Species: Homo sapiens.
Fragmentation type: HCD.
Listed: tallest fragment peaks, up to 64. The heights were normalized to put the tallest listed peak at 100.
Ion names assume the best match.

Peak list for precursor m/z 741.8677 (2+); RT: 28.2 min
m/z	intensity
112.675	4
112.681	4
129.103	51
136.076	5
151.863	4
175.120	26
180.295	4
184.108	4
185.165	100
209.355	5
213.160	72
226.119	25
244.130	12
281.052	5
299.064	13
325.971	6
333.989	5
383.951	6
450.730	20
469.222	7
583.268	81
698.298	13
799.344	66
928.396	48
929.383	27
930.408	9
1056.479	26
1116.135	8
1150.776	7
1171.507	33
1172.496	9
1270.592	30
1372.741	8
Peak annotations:
136.076: immonium Y
175.120: y1
185.165: a2
213.160: b2
244.130: int DK
450.730: b8++
469.222: y3
583.268: y4
698.298: y5
799.344: y6
928.396: y7
1056.479: y8
1171.507: y9
1270.592: y10
Top hit: LVVDKETDNMYR
Conf.: near certain
Mods: none | Elemental formula: C63H103N17O22S | Theoretical neutral mass: 1481.7184 Da | Error: +1.6 ppm | Matched intensity: 73% | Observed mass: 1481.721 Da